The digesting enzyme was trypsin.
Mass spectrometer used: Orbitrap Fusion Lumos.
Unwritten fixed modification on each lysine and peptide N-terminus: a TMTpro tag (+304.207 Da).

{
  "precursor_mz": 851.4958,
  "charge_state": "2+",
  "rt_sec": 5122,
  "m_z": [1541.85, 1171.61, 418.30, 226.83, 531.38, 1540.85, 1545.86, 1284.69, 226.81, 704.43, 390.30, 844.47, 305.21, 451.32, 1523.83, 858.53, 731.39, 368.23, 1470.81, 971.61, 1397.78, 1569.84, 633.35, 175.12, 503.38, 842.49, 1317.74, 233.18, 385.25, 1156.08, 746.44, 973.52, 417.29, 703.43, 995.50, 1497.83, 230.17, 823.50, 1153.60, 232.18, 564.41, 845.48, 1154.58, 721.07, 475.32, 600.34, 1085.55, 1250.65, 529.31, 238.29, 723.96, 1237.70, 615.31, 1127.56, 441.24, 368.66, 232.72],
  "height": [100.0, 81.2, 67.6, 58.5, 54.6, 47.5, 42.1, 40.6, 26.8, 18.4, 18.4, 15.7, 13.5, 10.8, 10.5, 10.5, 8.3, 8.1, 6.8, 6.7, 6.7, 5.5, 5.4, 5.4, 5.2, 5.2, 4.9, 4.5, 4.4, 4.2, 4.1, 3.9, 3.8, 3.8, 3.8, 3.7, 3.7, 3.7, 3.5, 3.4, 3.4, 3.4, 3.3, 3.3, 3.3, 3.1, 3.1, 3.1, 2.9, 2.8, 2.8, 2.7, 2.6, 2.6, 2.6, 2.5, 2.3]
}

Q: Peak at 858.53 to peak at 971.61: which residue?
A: The step is 113.08; leucine or isoleucine (L/I) has residue mass 113.08 and matches it.

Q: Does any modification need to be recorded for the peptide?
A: No, there is none to report.

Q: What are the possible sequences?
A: LLPTEIMAGSPIR, probability 99%

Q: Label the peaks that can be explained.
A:
1171.61,y11
418.30,b1
531.38,b2
1284.69,y12
390.30,a1
844.47,y8
305.21,cleaved tag
858.53,b5
731.39,y7
368.23,y3-17
971.61,b6
175.12,y1
503.38,a2
842.49,precursor-18(2+)
1317.74,b10
385.25,y3
973.52,y9
1153.60,y11-18
1154.58,y11-17
600.34,y6
529.31,y5
441.24,internal LPTE

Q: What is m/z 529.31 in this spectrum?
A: m/z 529.31, ion y5, the last 5 residues (GSPIR), charge 1+.

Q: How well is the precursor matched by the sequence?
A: Theoretical m/z = 851.4983, thus error = -2.9 ppm.